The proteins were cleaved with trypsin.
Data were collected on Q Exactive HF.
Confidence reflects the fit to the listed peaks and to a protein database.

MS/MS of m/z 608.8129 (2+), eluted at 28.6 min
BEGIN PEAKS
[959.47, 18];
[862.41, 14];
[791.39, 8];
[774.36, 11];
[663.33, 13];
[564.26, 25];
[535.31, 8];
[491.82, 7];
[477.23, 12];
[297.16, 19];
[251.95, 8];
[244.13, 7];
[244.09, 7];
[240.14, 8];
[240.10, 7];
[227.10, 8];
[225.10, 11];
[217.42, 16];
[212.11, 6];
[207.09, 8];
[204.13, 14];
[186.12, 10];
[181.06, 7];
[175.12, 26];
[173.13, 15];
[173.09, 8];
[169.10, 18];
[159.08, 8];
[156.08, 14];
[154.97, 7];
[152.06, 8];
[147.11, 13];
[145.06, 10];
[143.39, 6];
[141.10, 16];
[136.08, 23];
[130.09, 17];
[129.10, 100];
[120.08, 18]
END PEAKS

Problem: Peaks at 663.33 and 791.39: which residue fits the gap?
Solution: The gap comes to 128.06. The residue that fits is glutamine (Q), residue mass 128.06.

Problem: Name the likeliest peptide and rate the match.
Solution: SGIPAQVSGSEGK
Confidence in the match: 0.99

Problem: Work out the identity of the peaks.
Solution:
129.10,y1-H2O
130.09,y1-NH3
145.06,b2
147.11,y1
186.12,y2-H2O
204.13,y2
240.14,b3-H2O
244.13,internal VSG
297.16,internal PAQ
477.23,y5
564.26,y6
663.33,y7
774.36,y8-NH3
791.39,y8
959.47,y10

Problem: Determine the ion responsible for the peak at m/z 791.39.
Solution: m/z 791.39 is labelled y8, which refers to the last 8 residues (QVSGSEGK), charge 1+.

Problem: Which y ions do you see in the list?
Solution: y1, y2, y5, y6, y7, y8 and y10.

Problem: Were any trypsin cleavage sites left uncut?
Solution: None present.